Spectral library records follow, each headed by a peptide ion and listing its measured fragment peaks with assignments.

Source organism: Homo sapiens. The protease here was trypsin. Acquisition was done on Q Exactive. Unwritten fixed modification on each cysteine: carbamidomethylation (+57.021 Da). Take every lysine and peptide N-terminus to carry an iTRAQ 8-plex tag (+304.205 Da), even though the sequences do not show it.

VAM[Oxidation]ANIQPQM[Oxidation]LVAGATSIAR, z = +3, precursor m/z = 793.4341
-----
163.098:100,
160.088:74,
162.095:70,
259.093:45,
175.119:43 = y1,
255.086:36,
158.081:28,
110.072:23,
226.119:23,
404.278:21 = b1,
145.100:20,
257.092:20,
746.419:20 = y8,
201.183:19,
344.183:19,
219.194:19,
136.076:18,
159.104:17,
141.093:16,
143.100:16,
163.111:16,
475.314:16 = b2,
244.166:15,
675.383:14 = y7,
161.111:14,
101.072:13 = Q immonium,
323.221:12,
183.149:12,
1041.595:11,
325.187:11,
845.482:11 = y9,
373.154:10,
1048.563:10 = b7,
102.055:10,
346.187:9,
240.098:9,
548.367:9,
203.184:9,
807.427:9 = b5,
638.866:8,
451.314:8,
724.398:8,
637.415:8,
1266.711:8 = y13-CH4SO,
622.350:8 = b3,
305.208:8,
139.087:8,
250.032:8,
743.429:8 = b5-CH4SO,
155.082:8,
288.203:8,
221.195:7,
166.101:7,
213.087:7,
958.568:7 = y10,
158.093:7 = y1-NH3,
920.524:6 = b6,
129.102:5,
582.321:4,
129.066:4,
689.359:4,
147.109:4,
311.679:4,
170.101:4
-----
Conf.: 99%

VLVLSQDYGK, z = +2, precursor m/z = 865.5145
-----
404.278:100 = b1,
201.183:95,
517.362:57 = b2,
451.315:45 = y1,
219.193:45,
203.184:44,
305.209:43 = intact tag,
143.100:42,
616.431:40 = b3,
145.100:37,
147.109:32,
447.282:31,
141.093:26,
434.252:23,
671.401:21 = y3,
145.110:21,
376.246:21,
205.190:20,
221.194:16,
163.111:15,
163.098:15,
376.285:15 = a1,
139.087:15,
136.076:14 = Y immonium,
304.228:14,
508.336:14 = y2,
729.517:14 = b4,
813.472:14,
1425.814:13,
636.396:13,
110.072:13,
161.111:12,
831.486:12,
944.569:11,
141.103:11,
149.116:11,
159.104:10,
162.094:10,
418.295:10,
551.324:10,
175.119:10,
1001.518:10 = y6,
1114.598:9 = y7,
565.360:9,
223.201:9,
588.437:9 = a3,
1059.634:9 = b7,
160.088:9,
631.369:9,
188.110:8,
420.237:8,
407.240:8,
1326.755:8 = y9,
491.271:7,
157.097:7,
786.422:7 = y4,
657.365:7,
590.341:7,
752.404:7,
403.278:7,
494.780:7,
627.264:7,
505.289:6,
691.391:6
-----
Conf.: 99%

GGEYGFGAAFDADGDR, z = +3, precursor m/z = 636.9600
-----
768.379:100 = b5,
136.076:99 = Y immonium,
347.167:85 = y3,
548.293:85 = b3,
175.119:72 = y1,
533.232:57 = y5,
451.315:53,
201.183:52,
648.258:44 = y6,
219.193:39,
795.325:33 = y7,
110.072:30,
972.470:27 = b7,
711.356:26 = b4,
203.183:23,
866.362:23 = y8,
305.209:21 = intact tag,
145.100:20,
362.230:20 = b1,
103.055:20,
205.097:19 = internal GF,
147.109:19,
143.100:18,
191.118:18,
520.297:17 = a3,
419.250:17 = b2,
750.369:16 = b5-H2O,
177.102:16 = internal GF-CO,
994.422:15 = y10,
221.194:15,
141.093:15,
145.110:15,
158.092:15 = y1-NH3,
159.092:14,
384.694:13,
859.406:13,
683.365:13 = a4,
205.190:12,
462.193:12 = y4,
508.336:12,
376.245:11,
163.098:11,
263.102:11 = internal FD,
102.055:11 = E immonium,
404.277:11,
163.111:11,
550.387:11,
101.071:10 = internal GA-CO,
223.201:10,
160.087:10,
139.087:9,
434.250:9,
162.094:9,
323.224:9,
406.259:9,
904.485:9,
676.379:9,
129.066:9 = internal GA,
915.448:8 = b6,
468.272:8,
388.243:8,
161.110:8,
1043.506:8 = b8,
716.394:8
-----
Conf.: 99%

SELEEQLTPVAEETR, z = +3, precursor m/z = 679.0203
-----
801.409:100 = y7,
521.285:58 = b2,
763.411:57 = b4,
634.368:49 = b3,
201.183:48,
175.119:47 = y1,
102.055:45 = E immonium,
451.315:39,
404.278:38,
605.288:36 = y5,
219.192:35,
276.167:34 = y2,
169.133:34,
1020.513:31 = b6,
145.101:28,
305.208:28,
902.455:26 = y8,
892.452:25 = b5,
197.128:25,
143.101:25,
101.071:25 = Q immonium,
625.380:24,
203.184:23,
163.098:23,
931.514:23,
240.098:22,
136.076:21,
285.190:21,
110.072:21,
147.109:21,
704.356:21 = y6,
141.093:20,
129.066:20,
747.391:20,
160.088:19,
162.095:19,
259.092:18,
163.111:17,
418.293:16,
241.081:16,
258.108:16,
392.242:16 = b1,
221.194:15,
615.358:15,
141.103:15,
139.087:14,
692.421:14,
635.386:14,
376.246:14,
861.464:14,
205.190:13,
690.405:13,
158.093:12 = y1-NH3,
799.478:12,
145.110:12,
858.431:12,
255.085:12,
161.111:11,
860.474:11,
562.350:11,
945.555:11,
159.092:11,
1015.545:11 = y9,
728.442:10
-----
Conf.: 99%

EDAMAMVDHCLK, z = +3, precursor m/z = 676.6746
-----
110.072:100 = H immonium,
201.183:64,
451.315:43 = y1,
219.193:39,
163.098:30,
145.100:28,
203.184:26,
143.100:26,
136.076:25,
305.209:21 = intact tag,
147.109:21,
175.119:20,
404.277:20,
160.088:19,
162.095:18,
259.093:18,
141.093:17,
163.111:16,
205.190:14,
221.194:14,
620.317:14 = b3,
822.393:14 = b5,
549.279:14 = b2,
159.104:14,
423.235:13,
323.221:12,
139.087:11,
751.356:11 = b4,
161.111:11,
852.422:11,
145.110:10,
104.053:10 = M immonium,
434.252:10 = b1,
564.394:9 = y2,
418.295:9,
520.303:9,
102.055:9 = E immonium,
564.304:9,
440.278:8,
724.438:8,
149.116:8,
141.102:7,
157.097:7,
223.201:7,
159.092:7,
101.071:7,
197.129:6,
463.762:6,
591.330:6,
473.298:6,
133.043:6 = C(cam) immonium,
639.307:6,
298.098:6,
153.108:6,
1167.525:5 = b8,
158.092:5,
953.435:5 = b6,
420.235:5,
226.155:5,
183.149:5,
129.103:5,
253.096:5,
376.241:5,
158.081:4
-----
Conf.: 99%